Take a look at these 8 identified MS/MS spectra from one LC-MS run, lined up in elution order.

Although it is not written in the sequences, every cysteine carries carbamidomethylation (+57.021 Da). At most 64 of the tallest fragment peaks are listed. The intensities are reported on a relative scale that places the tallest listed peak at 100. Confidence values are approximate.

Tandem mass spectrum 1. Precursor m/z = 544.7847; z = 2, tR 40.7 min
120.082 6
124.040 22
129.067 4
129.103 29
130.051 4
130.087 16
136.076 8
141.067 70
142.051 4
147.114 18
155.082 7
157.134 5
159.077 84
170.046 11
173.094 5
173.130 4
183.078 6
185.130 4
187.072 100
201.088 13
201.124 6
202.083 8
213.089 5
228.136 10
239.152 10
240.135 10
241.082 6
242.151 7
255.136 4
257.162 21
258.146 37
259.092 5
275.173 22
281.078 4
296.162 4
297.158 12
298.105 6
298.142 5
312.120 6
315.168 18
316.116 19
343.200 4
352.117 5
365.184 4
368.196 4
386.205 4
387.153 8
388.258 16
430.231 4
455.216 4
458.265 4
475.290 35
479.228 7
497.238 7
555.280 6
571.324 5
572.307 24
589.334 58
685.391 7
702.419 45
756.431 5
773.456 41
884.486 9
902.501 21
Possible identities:
#1 GEEALNSLQK (prob. 0.99)
Interpreted peaks:
120.082 6 ?
124.040 22 ?
129.067 4 ?
129.103 29 y1-H2O
130.051 4 ?
130.087 16 y1-NH3
136.076 8 ?
141.067 70 ?
142.051 4 ?
147.114 18 y1
155.082 7 ?
157.134 5 int. AL-CO
159.077 84 a2
170.046 11 ?
173.094 5 int. EA-CO
173.130 4 int. SL-CO
183.078 6 int. EA-H2O
185.130 4 int. AL
187.072 100 b2
201.088 13 int. EA
201.124 6 int. SL
202.083 8 int. NS
213.089 5 ?
228.136 10 int. LN
239.152 10 ?
240.135 10 ?
241.082 6 int. EE-H2O
242.151 7 int. LQ
255.136 4 ?
257.162 21 y2-H2O
258.146 37 y2-NH3
259.092 5 int. EE
275.173 22 y2
281.078 4 ?
296.162 4 ?
297.158 12 int. LNS-H2O
298.105 6 b3-H2O
298.142 5 ?
312.120 6 ?
315.168 18 int. LNS
316.116 19 b3
343.200 4 y6-NH3^2
352.117 5 ?
365.184 4 ?
368.196 4 ?
386.205 4 int. ALNS
387.153 8 b4
388.258 16 y3
430.231 4 ?
455.216 4 ?
458.265 4 y4-NH3
475.290 35 y4
479.228 7 ?
497.238 7 ?
555.280 6 ?
571.324 5 y5-H2O
572.307 24 y5-NH3
589.334 58 y5
685.391 7 y6-NH3
702.419 45 y6
756.431 5 y7-NH3
773.456 41 y7
884.486 9 y8-H2O
902.501 21 y8

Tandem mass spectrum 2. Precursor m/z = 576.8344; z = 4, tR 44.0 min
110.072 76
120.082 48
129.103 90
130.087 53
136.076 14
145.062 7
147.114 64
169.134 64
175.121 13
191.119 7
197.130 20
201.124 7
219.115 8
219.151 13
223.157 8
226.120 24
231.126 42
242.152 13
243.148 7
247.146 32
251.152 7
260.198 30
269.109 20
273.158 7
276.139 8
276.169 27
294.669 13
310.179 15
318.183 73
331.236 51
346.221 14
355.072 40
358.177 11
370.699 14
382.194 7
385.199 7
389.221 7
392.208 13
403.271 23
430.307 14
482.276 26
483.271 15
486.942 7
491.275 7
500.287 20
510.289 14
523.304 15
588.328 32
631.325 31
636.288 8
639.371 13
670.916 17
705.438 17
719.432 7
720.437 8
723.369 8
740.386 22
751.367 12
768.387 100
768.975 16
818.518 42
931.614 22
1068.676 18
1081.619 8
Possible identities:
#1 SGNKIMHPVSGKHILQFVAIK (prob. 0.99)
Interpreted peaks:
110.072 76 imm H
120.082 48 imm F
129.103 90 y1-H2O
130.087 53 y1-NH3
136.076 14 ?
145.062 7 b2
147.114 64 y1
169.134 64 int. PV-CO
175.121 13 ?
191.119 7 ?
197.130 20 int. PV
201.124 7 ?
219.115 8 ?
219.151 13 int. FV-CO
223.157 8 int. HI-CO
226.120 24 ?
231.126 42 ?
242.152 13 int. LQ
243.148 7 int. NK
247.146 32 int. FV
251.152 7 int. HI
260.198 30 y2
269.109 20 int. MH
273.158 7 int. SGK
276.139 8 ?
276.169 27 ?
294.669 13 ?
310.179 15 ?
318.183 73 int. FVA
331.236 51 y3
346.221 14 ?
355.072 40 ?
358.177 11 ?
370.699 14 ?
382.194 7 int. IMH
385.199 7 ?
389.221 7 int. LQF
392.208 13 ?
403.271 23 ?
430.307 14 y4
482.276 26 b5-H2O
483.271 15 ?
486.942 7 ?
491.275 7 ?
500.287 20 b5
510.289 14 int. KIMH
523.304 15 ?
588.328 32 ?
631.325 31 b6
636.288 8 ?
639.371 13 ?
670.916 17 y12^2
705.438 17 y6
719.432 7 ?
720.437 8 y13^2
723.369 8 ?
740.386 22 ?
751.367 12 b7-NH3
768.387 100 b7
768.975 16 y14^2
818.518 42 y7
931.614 22 y8
1068.676 18 y9
1081.619 8 ?

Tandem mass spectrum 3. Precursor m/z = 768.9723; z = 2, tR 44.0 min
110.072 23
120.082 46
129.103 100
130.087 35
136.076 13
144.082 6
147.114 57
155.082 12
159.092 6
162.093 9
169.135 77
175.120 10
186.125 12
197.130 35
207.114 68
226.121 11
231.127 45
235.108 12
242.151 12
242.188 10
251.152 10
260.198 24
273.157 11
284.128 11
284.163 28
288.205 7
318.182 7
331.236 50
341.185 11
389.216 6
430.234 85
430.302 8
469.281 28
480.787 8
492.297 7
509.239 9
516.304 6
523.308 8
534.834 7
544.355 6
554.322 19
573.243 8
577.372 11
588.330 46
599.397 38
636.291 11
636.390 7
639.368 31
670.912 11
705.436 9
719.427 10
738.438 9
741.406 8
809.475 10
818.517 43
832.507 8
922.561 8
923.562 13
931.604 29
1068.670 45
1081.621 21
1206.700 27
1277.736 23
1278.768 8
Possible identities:
#1 PVSGKHILQFVAIK (prob. 0.99)
Interpreted peaks:
110.072 23 imm H
120.082 46 imm F
129.103 100 y1-H2O
130.087 35 y1-NH3
136.076 13 ?
144.082 6 ?
147.114 57 y1
155.082 12 ?
159.092 6 ?
162.093 9 ?
169.135 77 a2
175.120 10 ?
186.125 12 int. GK
197.130 35 b2
207.114 68 ?
226.121 11 ?
231.127 45 ?
235.108 12 ?
242.151 12 int. LQ
242.188 10 y2-H2O
251.152 10 int. HI
260.198 24 y2
273.157 11 int. SGK
284.128 11 ?
284.163 28 b3
288.205 7 ?
318.182 7 int. FVA
331.236 50 y3
341.185 11 b4
389.216 6 ?
430.234 85 ?
430.302 8 y4
469.281 28 b5
480.787 8 b9^2
492.297 7 int. HILQ
509.239 9 ?
516.304 6 ?
523.308 8 ?
534.834 7 y9^2
544.355 6 ?
554.322 19 b10^2
573.243 8 ?
577.372 11 y5
588.330 46 b6-H2O
599.397 38 ?
636.291 11 ?
636.390 7 ?
639.368 31 b12^2
670.912 11 y12^2
705.436 9 y6
719.427 10 b7
738.438 9 ?
741.406 8 ?
809.475 10 ?
818.517 43 y7
832.507 8 b8
922.561 8 ?
923.562 13 ?
931.604 29 y8
1068.670 45 y9
1081.621 21 ?
1206.700 27 b11
1277.736 23 b12
1278.768 8 ?

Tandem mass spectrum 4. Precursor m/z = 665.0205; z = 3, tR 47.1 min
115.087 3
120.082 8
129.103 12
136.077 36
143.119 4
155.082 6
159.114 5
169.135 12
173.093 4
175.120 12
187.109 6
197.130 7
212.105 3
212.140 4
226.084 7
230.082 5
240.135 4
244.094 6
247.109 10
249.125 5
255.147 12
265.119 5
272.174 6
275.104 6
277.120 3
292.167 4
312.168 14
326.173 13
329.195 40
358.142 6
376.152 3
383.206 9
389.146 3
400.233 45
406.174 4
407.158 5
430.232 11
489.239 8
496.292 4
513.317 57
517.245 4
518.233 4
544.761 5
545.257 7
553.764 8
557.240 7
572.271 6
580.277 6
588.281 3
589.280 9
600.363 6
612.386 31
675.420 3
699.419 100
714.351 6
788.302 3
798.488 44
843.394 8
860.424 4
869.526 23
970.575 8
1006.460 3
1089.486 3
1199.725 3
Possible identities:
#1 QDYKPVEYTAVSVLAGPR (prob. 0.99)
Interpreted peaks:
115.087 3 ?
120.082 8 ?
129.103 12 ?
136.077 36 imm Y
143.119 4 ?
155.082 6 int. GP
159.114 5 int. VS-CO
169.135 12 int. PV-CO
173.093 4 int. TA
175.120 12 y1
187.109 6 int. VS
197.130 7 int. PV
212.105 3 ?
212.140 4 ?
226.084 7 b2-H2O
230.082 5 ?
240.135 4 ?
244.094 6 b2
247.109 10 int. YT-H2O
249.125 5 ?
255.147 12 y2-NH3
265.119 5 int. YT
272.174 6 y2
275.104 6 ?
277.120 3 ?
292.167 4 int. YK
312.168 14 y3-NH3
326.173 13 int. PVE
329.195 40 y3
358.142 6 ?
376.152 3 ?
383.206 9 y4-NH3
389.146 3 b3-H2O
400.233 45 y4
406.174 4 ?
407.158 5 b3
430.232 11 ?
489.239 8 int. PVEY
496.292 4 y5-NH3
513.317 57 y5
517.245 4 b4-H2O
518.233 4 ?
544.761 5 ?
545.257 7 ?
553.764 8 b9-H2O^2
557.240 7 ?
572.271 6 ?
580.277 6 ?
588.281 3 ?
589.280 9 b10-H2O^2
600.363 6 ?
612.386 31 y6
675.420 3 ?
699.419 100 y7
714.351 6 b6-NH3
788.302 3 ?
798.488 44 y8
843.394 8 b7-NH3
860.424 4 b7
869.526 23 y9
970.575 8 y10
1006.460 3 b8-NH3
1089.486 3 ?
1199.725 3 ?

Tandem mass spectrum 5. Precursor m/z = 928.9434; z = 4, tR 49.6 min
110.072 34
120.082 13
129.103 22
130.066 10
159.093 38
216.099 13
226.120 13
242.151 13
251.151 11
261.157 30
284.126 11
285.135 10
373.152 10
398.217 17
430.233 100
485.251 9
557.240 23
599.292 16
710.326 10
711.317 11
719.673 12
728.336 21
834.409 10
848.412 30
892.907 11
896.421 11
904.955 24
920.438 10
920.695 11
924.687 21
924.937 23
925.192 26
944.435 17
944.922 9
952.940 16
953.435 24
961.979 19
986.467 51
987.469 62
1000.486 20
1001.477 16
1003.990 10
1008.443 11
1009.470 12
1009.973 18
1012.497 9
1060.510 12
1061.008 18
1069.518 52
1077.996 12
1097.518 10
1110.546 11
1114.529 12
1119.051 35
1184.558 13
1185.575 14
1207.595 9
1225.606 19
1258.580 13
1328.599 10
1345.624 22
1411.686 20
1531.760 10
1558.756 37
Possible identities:
#1 IQAFRNSFSSSWFHLNTNVMSGSNGSKENSHNK (prob. 0.99)
Interpreted peaks:
110.072 34 imm H
120.082 13 imm F
129.103 22 y1-H2O
130.066 10 ?
159.093 38 imm W
216.099 13 int. NT
226.120 13 ?
242.151 13 b2
251.151 11 int. HL
261.157 30 y2
284.126 11 ?
285.135 10 int. FH
373.152 10 ?
398.217 17 y3
430.233 100 ?
485.251 9 y4
557.240 23 ?
599.292 16 y5
710.326 10 y6-H2O
711.317 11 y6-NH3
719.673 12 ?
728.336 21 y6
834.409 10 ?
848.412 30 b14^2
892.907 11 ?
896.421 11 ?
904.955 24 b15^2
920.438 10 ?
920.695 11 ?
924.687 21 parent-NH3^4
924.937 23 parent-NH3^4 isotope
925.192 26 parent-NH3^4 2nd isotope
944.435 17 y18-NH3^2
944.922 9 ?
952.940 16 y18^2
953.435 24 y18^2 isotope
961.979 19 b16^2
986.467 51 ?
987.469 62 ?
1000.486 20 y9
1001.477 16 ?
1003.990 10 b17-NH3^2
1008.443 11 ?
1009.470 12 y19^2
1009.973 18 y19^2 isotope
1012.497 9 b17^2
1060.510 12 b18-H2O^2
1061.008 18 b18-NH3^2
1069.518 52 b18^2
1077.996 12 y20^2
1097.518 10 y10-NH3
1110.546 11 b19-NH3^2
1114.529 12 y10
1119.051 35 b19^2
1184.558 13 b20^2
1185.575 14 ?
1207.595 9 b11-H2O
1225.606 19 b11
1258.580 13 y12
1328.599 10 y13-NH3
1345.624 22 y13
1411.686 20 b12
1531.760 10 ?
1558.756 37 b13

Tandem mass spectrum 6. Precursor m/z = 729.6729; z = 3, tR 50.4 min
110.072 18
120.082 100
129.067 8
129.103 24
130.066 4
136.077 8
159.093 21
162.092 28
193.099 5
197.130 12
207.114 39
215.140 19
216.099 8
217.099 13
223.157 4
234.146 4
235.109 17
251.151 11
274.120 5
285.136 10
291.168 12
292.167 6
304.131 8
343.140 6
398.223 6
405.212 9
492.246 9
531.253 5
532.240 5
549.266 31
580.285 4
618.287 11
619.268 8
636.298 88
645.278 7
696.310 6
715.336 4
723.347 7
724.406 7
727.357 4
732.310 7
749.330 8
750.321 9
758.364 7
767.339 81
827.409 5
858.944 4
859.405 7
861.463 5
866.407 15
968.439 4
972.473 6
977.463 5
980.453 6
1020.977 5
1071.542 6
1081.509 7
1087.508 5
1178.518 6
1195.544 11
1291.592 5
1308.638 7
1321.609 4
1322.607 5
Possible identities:
#1 FSSSWFHLNTNVMSGSNGSK (prob. 0.99)
Interpreted peaks:
110.072 18 imm H
120.082 100 imm F
129.067 8 ?
129.103 24 y1-H2O
130.066 4 ?
136.077 8 ?
159.093 21 imm W
162.092 28 ?
193.099 5 ?
197.130 12 ?
207.114 39 a2
215.140 19 ?
216.099 8 int. NT
217.099 13 b2-H2O
223.157 4 int. HL-CO
234.146 4 y2
235.109 17 b2
251.151 11 int. HL
274.120 5 int. SW
285.136 10 int. FH
291.168 12 y3
292.167 6 ?
304.131 8 b3-H2O
343.140 6 ?
398.223 6 int. FHL
405.212 9 y4
492.246 9 y5
531.253 5 y6-H2O
532.240 5 y6-NH3
549.266 31 y6
580.285 4 ?
618.287 11 y7-H2O
619.268 8 y7-NH3
636.298 88 y7
645.278 7 ?
696.310 6 ?
715.336 4 ?
723.347 7 y14^2
724.406 7 ?
727.357 4 ?
732.310 7 ?
749.330 8 y8-H2O
750.321 9 ?
758.364 7 ?
767.339 81 y8
827.409 5 ?
858.944 4 ?
859.405 7 ?
861.463 5 ?
866.407 15 y9
968.439 4 b18-H2O^2
972.473 6 ?
977.463 5 ?
980.453 6 y10
1020.977 5 ?
1071.542 6 ?
1081.509 7 y11
1087.508 5 ?
1178.518 6 y12-NH3
1195.544 11 y12
1291.592 5 y13-NH3
1308.638 7 y13
1321.609 4 b11
1322.607 5 b11 isotope

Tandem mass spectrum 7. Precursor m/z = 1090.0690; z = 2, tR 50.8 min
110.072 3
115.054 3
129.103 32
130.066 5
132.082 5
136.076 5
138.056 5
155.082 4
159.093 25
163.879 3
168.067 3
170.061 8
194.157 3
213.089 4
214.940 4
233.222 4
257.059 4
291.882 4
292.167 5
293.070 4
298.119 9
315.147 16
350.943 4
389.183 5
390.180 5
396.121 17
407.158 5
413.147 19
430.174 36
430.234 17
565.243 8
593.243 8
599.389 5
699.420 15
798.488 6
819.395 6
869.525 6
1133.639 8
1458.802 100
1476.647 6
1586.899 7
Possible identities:
#1 WQDYKPVEYTAVSVLAGPR (prob. 0.90)
Interpreted peaks:
110.072 3 ?
115.054 3 ?
129.103 32 ?
130.066 5 ?
132.082 5 ?
136.076 5 imm Y
138.056 5 ?
155.082 4 int. GP
159.093 25 imm W
163.879 3 ?
168.067 3 ?
170.061 8 ?
194.157 3 ?
213.089 4 ?
214.940 4 ?
233.222 4 ?
257.059 4 ?
291.882 4 ?
292.167 5 int. YK
293.070 4 ?
298.119 9 b2-NH3
315.147 16 b2
350.943 4 ?
389.183 5 ?
390.180 5 ?
396.121 17 ?
407.158 5 int. QDY
413.147 19 b3-NH3
430.174 36 b3
430.234 17 ?
565.243 8 a4
593.243 8 b4
599.389 5 ?
699.420 15 y7
798.488 6 y8
819.395 6 ?
869.525 6 y9
1133.639 8 y11
1458.802 100 y14
1476.647 6 ?
1586.899 7 y15

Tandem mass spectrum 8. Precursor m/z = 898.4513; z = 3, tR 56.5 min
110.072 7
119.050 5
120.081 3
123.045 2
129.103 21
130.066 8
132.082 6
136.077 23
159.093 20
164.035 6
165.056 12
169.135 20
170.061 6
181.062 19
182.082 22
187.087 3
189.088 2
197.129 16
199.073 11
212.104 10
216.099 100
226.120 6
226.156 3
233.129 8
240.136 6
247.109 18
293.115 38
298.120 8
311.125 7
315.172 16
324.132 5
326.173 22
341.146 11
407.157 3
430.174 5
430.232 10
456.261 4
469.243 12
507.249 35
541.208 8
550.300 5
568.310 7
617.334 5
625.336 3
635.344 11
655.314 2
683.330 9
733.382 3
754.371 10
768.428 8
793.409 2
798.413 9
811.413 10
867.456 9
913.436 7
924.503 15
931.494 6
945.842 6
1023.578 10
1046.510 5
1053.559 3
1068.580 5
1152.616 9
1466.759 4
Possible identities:
#1 SQVPNEKVGWLVEWQDYKPVEY (prob. 0.90)
Interpreted peaks:
110.072 7 ?
119.050 5 ?
120.081 3 ?
123.045 2 ?
129.103 21 ?
130.066 8 ?
132.082 6 ?
136.077 23 imm Y
159.093 20 imm W
164.035 6 ?
165.056 12 ?
169.135 20 int. VP-CO
170.061 6 ?
181.062 19 ?
182.082 22 y1
187.087 3 ?
189.088 2 ?
197.129 16 int. VP
199.073 11 b2-NH3
212.104 10 int. PN
216.099 100 b2
226.120 6 ?
226.156 3 int. KP
233.129 8 ?
240.136 6 ?
247.109 18 ?
293.115 38 y2-H2O
298.120 8 ?
311.125 7 y2
315.172 16 b3
324.132 5 ?
326.173 22 int. PVE
341.146 11 int. PNE
407.157 3 int. QDY
430.174 5 int. WQD
430.232 10 ?
456.261 4 int. VGWL
469.243 12 int. PNEK
507.249 35 y4
541.208 8 ?
550.300 5 ?
568.310 7 int. PNEKV
617.334 5 y5-H2O
625.336 3 int. PNEKVG
635.344 11 y5
655.314 2 b6
683.330 9 ?
733.382 3 ?
754.371 10 ?
768.428 8 ?
793.409 2 ?
798.413 9 y6
811.413 10 ?
867.456 9 ?
913.436 7 y7
924.503 15 ?
931.494 6 ?
945.842 6 ?
1023.578 10 ?
1046.510 5 ?
1053.559 3 ?
1068.580 5 ?
1152.616 9 ?
1466.759 4 ?

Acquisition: Organism of origin: Homo sapiens. How were the ions fragmented? By HCD.